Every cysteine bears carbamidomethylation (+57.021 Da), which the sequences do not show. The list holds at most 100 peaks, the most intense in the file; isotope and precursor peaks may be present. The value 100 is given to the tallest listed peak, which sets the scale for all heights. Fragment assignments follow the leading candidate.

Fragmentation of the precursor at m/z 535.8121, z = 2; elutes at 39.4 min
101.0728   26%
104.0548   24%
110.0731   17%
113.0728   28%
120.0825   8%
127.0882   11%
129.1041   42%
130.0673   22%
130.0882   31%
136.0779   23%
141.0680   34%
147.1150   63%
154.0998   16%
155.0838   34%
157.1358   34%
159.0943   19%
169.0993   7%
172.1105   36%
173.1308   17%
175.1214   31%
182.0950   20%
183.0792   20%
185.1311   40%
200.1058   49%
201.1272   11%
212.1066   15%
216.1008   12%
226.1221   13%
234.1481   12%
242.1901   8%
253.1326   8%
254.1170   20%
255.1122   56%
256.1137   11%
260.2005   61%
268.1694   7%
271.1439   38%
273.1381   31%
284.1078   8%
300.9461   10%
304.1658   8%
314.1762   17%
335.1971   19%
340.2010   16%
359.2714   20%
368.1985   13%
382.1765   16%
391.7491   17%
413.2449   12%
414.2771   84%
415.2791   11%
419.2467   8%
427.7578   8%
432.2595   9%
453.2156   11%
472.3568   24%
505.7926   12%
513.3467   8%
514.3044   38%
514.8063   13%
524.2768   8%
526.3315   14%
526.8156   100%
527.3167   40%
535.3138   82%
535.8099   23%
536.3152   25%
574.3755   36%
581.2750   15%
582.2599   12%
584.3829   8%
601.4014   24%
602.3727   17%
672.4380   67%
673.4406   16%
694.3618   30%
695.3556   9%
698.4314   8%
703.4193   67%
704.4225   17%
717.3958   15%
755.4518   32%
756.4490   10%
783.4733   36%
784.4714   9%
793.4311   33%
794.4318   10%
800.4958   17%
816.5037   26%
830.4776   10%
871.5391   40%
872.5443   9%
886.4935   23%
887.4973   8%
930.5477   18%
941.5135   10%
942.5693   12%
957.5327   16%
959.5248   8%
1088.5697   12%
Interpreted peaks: y1 147.1150 | y4 414.2771 | y5 513.3467 | y6 584.3829 | y7 698.4314 | y8 755.4518 | y9 886.4935 | y10 957.5327 | b2 185.1311 | y1-H2O 129.1041 | y1-NH3 130.0882 | a2 157.1358 | prec++ 535.8099 | immonium M 104.0548 | y4 isotope 415.2791 | prec++ isotope 536.3152 | y8 isotope 756.4490 | y9 isotope 887.4973
First choice: IAMGNAVPAVK
ID confidence: firm, 99%
Chemical formula: C47H83N13O13S
Monoisotopic mass: 1069.5954 Da
Intensity explained: 21%
Cleavages seen: 8 of 10
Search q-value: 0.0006
Species: Carnobacterium divergens
Order not fixed by the main ion series: P8-V10
Probable co-eluting peptide: QAAQAELVLK/2 at m/z 535.82, with b2 200.1058 | y2 260.2005 | b3 271.1439 | y3 359.2714 | y4 472.3568 | y5 601.4014 | y6 672.4380 | y7 800.4958 | y8 871.5391 | y9 942.5693

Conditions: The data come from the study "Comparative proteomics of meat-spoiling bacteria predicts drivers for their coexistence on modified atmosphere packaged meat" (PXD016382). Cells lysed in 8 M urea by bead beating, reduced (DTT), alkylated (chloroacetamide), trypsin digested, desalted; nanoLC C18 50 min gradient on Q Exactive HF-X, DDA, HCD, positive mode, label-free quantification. Conditions of this sample: material: bacterial cells; medium: meat simulation medium; time: exponential growth phase. Proteolysis was carried out with trypsin. MS instrument: Q Exactive HF-X | fragmentation: HCD.